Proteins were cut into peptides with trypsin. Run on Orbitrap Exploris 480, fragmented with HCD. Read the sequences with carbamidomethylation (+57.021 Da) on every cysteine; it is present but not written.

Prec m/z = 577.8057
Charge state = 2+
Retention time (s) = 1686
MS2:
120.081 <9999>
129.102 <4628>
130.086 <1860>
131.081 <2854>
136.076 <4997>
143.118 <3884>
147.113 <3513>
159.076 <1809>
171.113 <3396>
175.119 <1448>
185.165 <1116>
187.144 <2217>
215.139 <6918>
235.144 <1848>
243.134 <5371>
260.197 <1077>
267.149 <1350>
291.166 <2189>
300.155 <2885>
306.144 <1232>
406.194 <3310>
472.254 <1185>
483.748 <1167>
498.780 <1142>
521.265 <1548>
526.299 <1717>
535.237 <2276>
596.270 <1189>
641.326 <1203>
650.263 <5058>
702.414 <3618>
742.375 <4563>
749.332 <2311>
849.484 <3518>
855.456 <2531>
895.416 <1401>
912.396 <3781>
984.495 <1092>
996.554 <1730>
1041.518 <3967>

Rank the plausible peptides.
1. LGELTDHELK, probability 0.99

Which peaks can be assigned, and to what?
- y1-H2O, 129.102
- y1-NH3, 130.086
- a2, 143.118
- y1, 147.113
- b2, 171.113
- y2, 260.197
- b3, 300.155
- y8-H2O²⁺, 483.748
- y9²⁺, 521.265
- y4, 526.299
- y5, 641.326
- y6, 742.375
- y7, 855.456
- b8, 895.416
- y8, 984.495
- y9, 1041.518

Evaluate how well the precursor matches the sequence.
The m/z calculates to 577.8062, so the error is -0.9 ppm.

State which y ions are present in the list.
y1, y2, y4, y5, y6, y7, y8 and y9.